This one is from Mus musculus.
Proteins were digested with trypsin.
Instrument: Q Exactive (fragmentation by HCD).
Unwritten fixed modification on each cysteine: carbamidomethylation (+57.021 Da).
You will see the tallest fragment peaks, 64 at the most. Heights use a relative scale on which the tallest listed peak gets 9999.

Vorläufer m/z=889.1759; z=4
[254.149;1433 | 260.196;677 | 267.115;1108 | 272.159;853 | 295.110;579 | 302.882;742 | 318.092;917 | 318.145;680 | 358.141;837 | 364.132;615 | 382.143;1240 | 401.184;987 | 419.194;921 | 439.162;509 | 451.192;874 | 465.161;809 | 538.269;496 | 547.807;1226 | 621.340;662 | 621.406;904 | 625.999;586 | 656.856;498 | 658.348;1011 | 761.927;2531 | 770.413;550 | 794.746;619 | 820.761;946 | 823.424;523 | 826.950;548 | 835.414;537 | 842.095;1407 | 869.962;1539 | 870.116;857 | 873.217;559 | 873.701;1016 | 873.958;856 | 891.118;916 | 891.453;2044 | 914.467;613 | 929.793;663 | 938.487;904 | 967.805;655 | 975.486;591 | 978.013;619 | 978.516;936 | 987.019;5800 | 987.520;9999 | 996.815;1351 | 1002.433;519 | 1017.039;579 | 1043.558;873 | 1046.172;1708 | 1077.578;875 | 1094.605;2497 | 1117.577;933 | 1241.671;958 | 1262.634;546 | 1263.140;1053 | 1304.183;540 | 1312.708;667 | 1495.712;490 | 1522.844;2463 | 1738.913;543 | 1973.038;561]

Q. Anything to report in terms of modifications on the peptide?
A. Yes, the peptide bears oxidation on M4 and oxidation on M13.

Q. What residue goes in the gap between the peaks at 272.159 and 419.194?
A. Taking the difference yields 147.035, in agreement with methionine (M) with oxidation, residue mass 147.035.

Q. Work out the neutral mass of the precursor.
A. It comes to 3552.674 Da, via (m/z − 1.00728) × 4.

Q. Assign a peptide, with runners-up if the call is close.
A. ALSM[+15.9949]FSDDFGSFM[+15.9949]LPHSEPLAFPARPGGQGNIK (confidence 0.99)

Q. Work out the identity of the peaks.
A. b3-H2O (254.149), y2 (260.196), int. M[+15.9949]F-CO (267.115), b3 (272.159), int. M[+15.9949]F (295.110), int. SDD (318.092), int. SM[+15.9949]F-H2O (364.132), int. SM[+15.9949]F (382.143), b4-H2O (401.184), b4 (419.194), int. GSFM[+15.9949] (439.162), int. PHSE (451.192), int. FSDD (465.161), y11++ (547.807), y12++ (621.340), y18+++ (625.999), y13++ (656.856), y19+++ (658.348), y15++ (761.927), y8 (770.413), y24+++ (842.095), y17++ (869.962), y25+++ (891.118), y25+++ isotope (891.453), y18++ (938.487), y27+++ (967.805), y19-H2O++ (978.013), y19-H2O++ isotope (978.516), y19++ (987.019), y19++ isotope (987.520), y28+++ (996.815), y20++ (1043.558), y11-NH3 (1077.578), y11 (1094.605), y12 (1241.671), y24++ (1262.634), y24++ isotope (1263.140), y13 (1312.708), y15 (1522.844), y17 (1738.913), y19 (1973.038)

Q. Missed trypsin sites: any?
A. Zero missed sites.